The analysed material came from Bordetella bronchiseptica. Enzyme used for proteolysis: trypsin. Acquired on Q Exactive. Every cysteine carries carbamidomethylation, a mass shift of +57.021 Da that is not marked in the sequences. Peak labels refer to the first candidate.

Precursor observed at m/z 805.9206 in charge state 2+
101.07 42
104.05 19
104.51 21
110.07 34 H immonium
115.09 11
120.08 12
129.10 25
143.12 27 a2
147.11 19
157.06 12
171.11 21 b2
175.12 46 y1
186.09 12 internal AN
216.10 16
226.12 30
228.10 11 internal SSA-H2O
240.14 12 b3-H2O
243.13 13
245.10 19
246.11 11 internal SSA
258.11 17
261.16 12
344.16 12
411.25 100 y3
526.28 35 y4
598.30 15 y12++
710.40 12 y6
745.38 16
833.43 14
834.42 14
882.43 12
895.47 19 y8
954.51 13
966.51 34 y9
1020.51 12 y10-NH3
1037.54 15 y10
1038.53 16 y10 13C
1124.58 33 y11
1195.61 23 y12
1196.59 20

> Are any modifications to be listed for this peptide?
No modifications to list.

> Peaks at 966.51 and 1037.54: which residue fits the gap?
Subtraction gives 71.03, which matches the residue mass of alanine (A) (71.04).

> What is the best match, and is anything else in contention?
GLSSAASAANAAIDHVR
Reliability: 90%

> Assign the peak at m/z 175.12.
The identity of the m/z 175.12 peak is y1: the last residue (R), charge 1+.

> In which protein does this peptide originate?
Malate dehydrogenase (mdh, Q7WD94), residues 238 to 254.

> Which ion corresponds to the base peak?
At m/z 411.25 the ion is y3, which denotes the last 3 residues (HVR), charge 1+.